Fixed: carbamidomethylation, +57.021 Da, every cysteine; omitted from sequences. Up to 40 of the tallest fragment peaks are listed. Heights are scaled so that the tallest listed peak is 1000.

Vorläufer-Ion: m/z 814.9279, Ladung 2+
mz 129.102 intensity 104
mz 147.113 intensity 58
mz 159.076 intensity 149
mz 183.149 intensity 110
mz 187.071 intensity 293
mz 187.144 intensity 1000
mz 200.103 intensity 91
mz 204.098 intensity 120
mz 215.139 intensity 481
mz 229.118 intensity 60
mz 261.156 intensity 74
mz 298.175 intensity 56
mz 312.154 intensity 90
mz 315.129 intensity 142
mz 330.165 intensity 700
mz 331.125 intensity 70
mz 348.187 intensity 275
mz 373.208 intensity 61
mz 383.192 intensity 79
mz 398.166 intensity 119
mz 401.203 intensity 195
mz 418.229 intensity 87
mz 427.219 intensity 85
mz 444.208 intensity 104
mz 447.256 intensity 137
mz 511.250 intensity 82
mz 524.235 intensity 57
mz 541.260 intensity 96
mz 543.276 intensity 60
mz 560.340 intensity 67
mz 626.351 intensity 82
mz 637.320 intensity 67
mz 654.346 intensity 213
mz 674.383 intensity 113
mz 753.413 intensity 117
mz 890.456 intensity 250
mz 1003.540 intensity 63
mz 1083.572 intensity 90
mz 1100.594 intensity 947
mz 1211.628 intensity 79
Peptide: TLDAQPISENLVSNK
Estimated probability: 99%
Calculated monoisotopic mass: 1627.8417 Da; Mass error: -0.3 ppm; Explained intensity: 89%; Backbone bonds with an ion: 12 of 14; Species: Spodoptera frugiperda; Neutral mass: 1627.841 Da; Residues the ladder does not order: T1-L2, S8-E9
What each peak is: 129.102 = y1-H2O, 147.113 = y1, 159.076 = internal DA-CO, 187.071 = internal DA, 187.144 = a2, 200.103 = internal AQ, 215.139 = b2, 229.118 = internal LD, 261.156 = y2, 298.175 = internal PIS, 312.154 = b3-H2O, 315.129 = internal DAQ, 330.165 = b3, 331.125 = internal SEN, 348.187 = y3, 373.208 = a4, 383.192 = b4-H2O, 401.203 = b4, 427.219 = internal PISE, 444.208 = internal ISEN, 447.256 = y4, 511.250 = b5-H2O, 541.260 = internal PISEN, 560.340 = y5, 654.346 = internal PISENL, 674.383 = y6, 890.456 = y8, 1003.540 = y9, 1083.572 = y10-NH3, 1100.594 = y10, 1211.628 = y11-NH3

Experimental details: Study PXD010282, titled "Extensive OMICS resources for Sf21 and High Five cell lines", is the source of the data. The study's record names Spodoptera frugiperda and Trichoplusia ni. The sample: strain: Sf21; material: cells; extract: tryptic peptides, high pH reversed-phase prefractionated; method: MaxQuant Andromeda peak list, HCD FTMS. enzyme=trypsin. Peaks come from MaxQuant's processed lists, in which most multiply charged fragments are given as 1+.